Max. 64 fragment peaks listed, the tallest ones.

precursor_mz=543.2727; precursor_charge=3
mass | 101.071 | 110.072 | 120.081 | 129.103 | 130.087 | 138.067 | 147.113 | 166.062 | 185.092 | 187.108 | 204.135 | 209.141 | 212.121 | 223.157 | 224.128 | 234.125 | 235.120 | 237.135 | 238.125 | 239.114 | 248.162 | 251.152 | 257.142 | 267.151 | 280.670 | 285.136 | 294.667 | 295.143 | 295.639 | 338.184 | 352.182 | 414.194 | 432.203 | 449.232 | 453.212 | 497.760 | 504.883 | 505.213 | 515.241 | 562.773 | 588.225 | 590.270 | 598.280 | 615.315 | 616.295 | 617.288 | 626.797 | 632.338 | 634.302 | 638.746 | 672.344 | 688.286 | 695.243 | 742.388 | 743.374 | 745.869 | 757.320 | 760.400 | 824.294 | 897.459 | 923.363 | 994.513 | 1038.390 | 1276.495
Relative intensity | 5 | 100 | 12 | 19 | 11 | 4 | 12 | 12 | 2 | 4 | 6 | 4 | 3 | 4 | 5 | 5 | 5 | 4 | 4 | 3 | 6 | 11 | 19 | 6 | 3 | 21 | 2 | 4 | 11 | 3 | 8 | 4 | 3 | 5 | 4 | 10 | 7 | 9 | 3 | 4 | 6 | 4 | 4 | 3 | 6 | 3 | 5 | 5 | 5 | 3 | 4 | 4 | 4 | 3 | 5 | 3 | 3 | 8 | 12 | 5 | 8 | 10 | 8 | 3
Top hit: HFFTTPHQQQQTK
Reliability: 99%
Also possible: none
Elemental formula: C73H106N22O21; Calculated monoisotopic mass: 1626.7903 Da; Explained intensity: 61%; Bonds covered: 11 of 12; From protein: Altered inheritance of mitochondria protein 39, mitochondrial (AIM39, Q08223); Location: 110-122; Measured neutral mass: 1626.796 Da
Ions assigned: H immonium (110.072), b2 (285.136), a2 (257.142), y1-H2O (129.103), y1 (147.113), F immonium (120.081), y1-NH3 (130.087), y8^2 (497.760), y8 (994.513), y6 (760.400), b5-H2O (616.295), y2 (248.162), Q immonium (101.071), y6-NH3 (743.374), y7 (897.459), y7^2 (449.232), b5 (634.302), int(PH) (235.120), b10^2 (626.797), y5 (632.338), b9^2 (562.773), y11^2 (672.344), b3-H2O (414.194), y6-H2O (742.388), b3 (432.203), y5-NH3 (615.315), b4-H2O (515.241), y12^2 (745.869)

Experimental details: Species of origin: Saccharomyces cerevisiae. Experimental condition: material: mitochondria; genotype: wild type; method: Orbitrap Exploris 480, DDA positive mode. Protein cleavage by trypsin. Fragmentation mode: HCD.